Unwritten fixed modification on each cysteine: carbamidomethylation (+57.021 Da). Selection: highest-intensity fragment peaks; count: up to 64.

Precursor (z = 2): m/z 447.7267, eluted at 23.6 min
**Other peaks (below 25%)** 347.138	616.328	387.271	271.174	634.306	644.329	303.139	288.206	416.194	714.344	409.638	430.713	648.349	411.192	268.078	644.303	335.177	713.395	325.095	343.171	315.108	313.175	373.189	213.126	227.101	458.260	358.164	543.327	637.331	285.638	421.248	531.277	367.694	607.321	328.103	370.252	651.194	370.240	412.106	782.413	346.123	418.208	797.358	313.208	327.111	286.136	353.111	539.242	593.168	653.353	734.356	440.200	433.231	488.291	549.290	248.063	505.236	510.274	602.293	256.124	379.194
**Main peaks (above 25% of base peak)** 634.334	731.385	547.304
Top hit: YPSCVLR (confident)
Modified residues: only the fixed ones
Precursor error: -4.6 ppm
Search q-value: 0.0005
From protein: ABC transporter-associated protein SufB (sufB, A0A0H3C9H3)
Peak assignments:
y2 288.206
y3 387.271
y4 547.304
y5 634.334
y6 731.385
y2-NH3 271.174
y3-NH3 370.240
y5-H2O 616.328
int. SCV 347.138
int. CVL 373.189

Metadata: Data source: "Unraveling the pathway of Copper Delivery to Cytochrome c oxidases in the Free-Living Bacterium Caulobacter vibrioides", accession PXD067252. Taxon: Caulobacter vibrioides NA1000. The sample: strain: NA1000; material: whole cells. Proteolytic enzyme: trypsin. Instrument | timsTOF Pro.